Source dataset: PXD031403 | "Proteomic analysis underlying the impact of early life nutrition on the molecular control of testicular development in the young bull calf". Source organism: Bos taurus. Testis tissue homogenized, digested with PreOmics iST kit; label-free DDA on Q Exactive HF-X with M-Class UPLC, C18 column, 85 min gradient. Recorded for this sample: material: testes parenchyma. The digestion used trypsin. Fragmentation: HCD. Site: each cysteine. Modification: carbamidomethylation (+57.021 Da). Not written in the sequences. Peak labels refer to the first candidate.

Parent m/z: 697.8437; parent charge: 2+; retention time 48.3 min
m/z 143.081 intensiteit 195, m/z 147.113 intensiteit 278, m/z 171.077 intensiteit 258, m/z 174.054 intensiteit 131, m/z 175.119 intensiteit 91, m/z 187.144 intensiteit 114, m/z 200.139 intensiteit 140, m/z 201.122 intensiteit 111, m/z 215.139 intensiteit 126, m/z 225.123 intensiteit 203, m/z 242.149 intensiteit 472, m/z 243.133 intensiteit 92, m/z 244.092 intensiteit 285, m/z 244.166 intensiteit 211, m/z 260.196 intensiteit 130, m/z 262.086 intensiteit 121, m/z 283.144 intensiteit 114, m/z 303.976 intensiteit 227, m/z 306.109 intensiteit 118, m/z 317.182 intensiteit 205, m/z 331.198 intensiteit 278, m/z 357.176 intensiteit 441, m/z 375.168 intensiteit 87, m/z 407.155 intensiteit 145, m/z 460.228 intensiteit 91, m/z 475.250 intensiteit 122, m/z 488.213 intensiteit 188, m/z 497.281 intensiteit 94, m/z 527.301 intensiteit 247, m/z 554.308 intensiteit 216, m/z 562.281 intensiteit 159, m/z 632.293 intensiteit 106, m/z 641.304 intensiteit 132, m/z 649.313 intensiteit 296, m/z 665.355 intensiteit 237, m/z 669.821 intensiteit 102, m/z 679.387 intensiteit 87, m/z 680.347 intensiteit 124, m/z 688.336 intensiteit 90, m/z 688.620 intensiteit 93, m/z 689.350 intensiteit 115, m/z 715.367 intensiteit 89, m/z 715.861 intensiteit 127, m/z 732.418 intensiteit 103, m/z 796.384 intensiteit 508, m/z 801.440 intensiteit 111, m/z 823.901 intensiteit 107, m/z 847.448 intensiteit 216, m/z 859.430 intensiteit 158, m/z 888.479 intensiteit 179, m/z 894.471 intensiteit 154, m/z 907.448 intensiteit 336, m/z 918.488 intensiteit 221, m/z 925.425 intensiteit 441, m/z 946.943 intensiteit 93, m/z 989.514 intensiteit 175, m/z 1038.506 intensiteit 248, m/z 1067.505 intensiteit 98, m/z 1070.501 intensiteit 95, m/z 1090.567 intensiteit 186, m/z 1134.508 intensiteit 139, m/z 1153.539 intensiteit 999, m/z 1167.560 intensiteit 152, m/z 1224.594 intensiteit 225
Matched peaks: y1 +K 147.113; y3 +PS 331.198; y5 +GS 475.250; y6 +S 562.281; y7 +S 649.313; y8 +F 796.384; y9 +E 925.425; y10 +L 1038.506; y11 +D 1153.539; y12++ +Q 641.304; b2 +LQ 242.149; b3 +D 357.176; y7-NH3 632.293; b2-NH3 225.123
Suggested sequence: LQDLEFSSGSPSK
Probability correct: 0.99
Elemental formula: C60H95N15O23
Theoretical neutral mass: 1393.6725 Da
Mass error: +0.2 ppm
Matched intensity: 38%
Bonds covered: 10 of 12
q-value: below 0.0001
Protein: Glucocorticoid receptor (NR3C1, A0A3Q1M7I4)
Location: 199-211
Organism: Bos taurus